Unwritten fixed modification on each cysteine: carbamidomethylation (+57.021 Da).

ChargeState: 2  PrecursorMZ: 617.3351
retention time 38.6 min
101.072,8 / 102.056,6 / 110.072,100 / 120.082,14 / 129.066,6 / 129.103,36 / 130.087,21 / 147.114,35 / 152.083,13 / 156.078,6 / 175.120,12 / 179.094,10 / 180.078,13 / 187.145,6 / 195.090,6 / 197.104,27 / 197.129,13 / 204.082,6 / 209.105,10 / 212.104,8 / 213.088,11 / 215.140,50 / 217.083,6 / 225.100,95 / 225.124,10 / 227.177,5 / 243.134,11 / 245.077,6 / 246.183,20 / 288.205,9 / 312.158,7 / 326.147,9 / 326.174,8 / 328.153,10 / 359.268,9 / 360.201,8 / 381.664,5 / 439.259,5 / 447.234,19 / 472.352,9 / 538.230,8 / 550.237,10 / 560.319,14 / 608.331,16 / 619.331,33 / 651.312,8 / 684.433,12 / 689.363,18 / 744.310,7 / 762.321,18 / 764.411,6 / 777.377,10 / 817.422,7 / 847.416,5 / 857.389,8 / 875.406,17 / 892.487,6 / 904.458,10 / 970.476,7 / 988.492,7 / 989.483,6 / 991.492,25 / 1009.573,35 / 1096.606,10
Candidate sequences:
1. HSPNNPDILVK	0.99
Mods: none
Precursor mass error: +3.5 ppm
Intensity explained: 59%
Bond coverage: 7 of 10
Precursor neutral mass: 1232.656 Da
Stretches of unproven order: P3-N5, P6-D7
Assignments: 147.11 (y1), 246.18 (y2), 359.27 (y3), 472.35 (y4), 684.43 (y6), 1009.57 (y9), 1096.61 (y10), 225.10 (b2), 550.24 (b5), 762.32 (b7), 381.66 (b7++), 875.41 (b8), 988.49 (b9), 129.10 (y1-H2O), 130.09 (y1-NH3), 744.31 (b7-H2O), 857.39 (b8-H2O), 970.48 (b9-H2O), 197.10 (a2), 847.42 (a8), 608.33 (prec-H2O++), 212.10 (int(PN)), 213.09 (int(PD)), 227.18 (int(IL)), 326.15 (int(PNN)), 326.17 (int(PDI)), 439.26 (int(PDIL)), 538.23 (int(PNNPD)), 651.31 (int(PNNPDI)), 110.07 (immonium H)

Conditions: The sample was prepared from Candida albicans. Experimental condition: material: isolated mitochondria; extract: FASP trypsin digest. Peptides were produced with trypsin as the protease. The spectra come from LTQ Orbitrap Elite, and fragmentation was by HCD.